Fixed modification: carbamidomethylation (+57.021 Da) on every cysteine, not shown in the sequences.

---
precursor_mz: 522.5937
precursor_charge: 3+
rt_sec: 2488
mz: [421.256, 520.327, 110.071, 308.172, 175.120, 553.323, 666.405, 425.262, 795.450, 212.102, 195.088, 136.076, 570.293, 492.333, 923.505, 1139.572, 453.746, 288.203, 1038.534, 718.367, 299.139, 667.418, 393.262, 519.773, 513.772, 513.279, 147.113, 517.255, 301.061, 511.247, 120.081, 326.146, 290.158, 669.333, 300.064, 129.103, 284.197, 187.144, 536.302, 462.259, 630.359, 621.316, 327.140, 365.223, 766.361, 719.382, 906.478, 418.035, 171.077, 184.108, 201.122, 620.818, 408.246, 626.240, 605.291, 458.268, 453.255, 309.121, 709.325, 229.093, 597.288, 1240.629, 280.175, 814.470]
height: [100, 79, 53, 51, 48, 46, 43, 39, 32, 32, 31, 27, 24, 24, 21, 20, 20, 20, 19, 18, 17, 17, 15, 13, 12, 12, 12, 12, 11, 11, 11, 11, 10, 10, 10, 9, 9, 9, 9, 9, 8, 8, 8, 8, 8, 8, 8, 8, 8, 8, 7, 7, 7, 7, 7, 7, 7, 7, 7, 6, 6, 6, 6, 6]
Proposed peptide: PNNTTDQELQHIR, confident, 99%
Mods: none
Share of listed intensity explained: 46%
Cleavages seen: 11 of 12
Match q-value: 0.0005
Taxon: Homo sapiens
Precursor neutral mass: 1564.759 Da
Specificity: one end was not made by the enzyme
Residues whose order the peaks leave open: P1-N2
Peak labels:
110.071,Imm-H
175.120,y1
184.108,a2
212.102,b2
229.093,internal NN
288.203,y2
309.121,b3-NH3
326.146,b3
425.262,y3
453.255,y7-H2O^2+
453.746,y7-NH3^2+
462.259,y7^2+
519.773,y8^2+
553.323,y4
570.293,y9^2+
620.818,y10^2+
621.316,y10^2+ isotope
626.240,b6-NH3
666.405,y5
669.333,y11-NH3^2+
795.450,y6
906.478,y7-NH3
923.505,y7
1038.534,y8
1139.572,y9
1240.629,y10

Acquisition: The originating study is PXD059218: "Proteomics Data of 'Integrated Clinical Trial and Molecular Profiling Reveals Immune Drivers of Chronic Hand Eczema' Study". Origin (species): Homo sapiens. The sample: material: skin. Proteins were proteolysed with trypsin. Setup: Orbitrap Exploris 480, HCD.